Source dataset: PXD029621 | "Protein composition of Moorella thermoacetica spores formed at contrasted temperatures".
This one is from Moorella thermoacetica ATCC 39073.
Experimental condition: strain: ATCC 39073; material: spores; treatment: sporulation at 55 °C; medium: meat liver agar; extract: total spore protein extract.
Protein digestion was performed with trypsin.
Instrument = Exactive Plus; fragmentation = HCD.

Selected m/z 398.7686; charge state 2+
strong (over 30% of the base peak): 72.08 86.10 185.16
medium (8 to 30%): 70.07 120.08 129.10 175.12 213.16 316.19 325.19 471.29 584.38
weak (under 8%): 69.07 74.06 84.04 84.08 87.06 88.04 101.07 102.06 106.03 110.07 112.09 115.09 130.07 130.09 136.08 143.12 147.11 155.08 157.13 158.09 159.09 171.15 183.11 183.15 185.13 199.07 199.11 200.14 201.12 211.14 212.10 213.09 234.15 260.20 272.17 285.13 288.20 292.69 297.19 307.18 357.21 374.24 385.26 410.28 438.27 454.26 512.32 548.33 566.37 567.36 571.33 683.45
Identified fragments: 70.07 = P immonium; 72.08 = V immonium; 84.08 = K-17 immonium; 86.10 = L/I immonium; 87.06 = N immonium; 129.10 = y1-18; 130.09 = y1-17; 147.11 = y1; 183.15 = internal-LP-28; 185.16 = a2; 211.14 = internal-LP; 212.10 = internal-PN; 213.16 = b2; 260.20 = y2; 292.69 = y5^2+; 325.19 = internal-LPN; 357.21 = y3-17; 374.24 = y3; 438.27 = internal-LPNI; 454.26 = y4-17; 471.29 = y4; 584.38 = y5; 683.45 = y6
Sequences that fit:
1) LVLPNIK | 99%
Modified residues: none
Error: +1.0 ppm
Explained intensity: 74%
Bonds covered: 6 of 6
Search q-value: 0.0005
Measured neutral mass: 795.523 Da
Order not shown by the fragments: none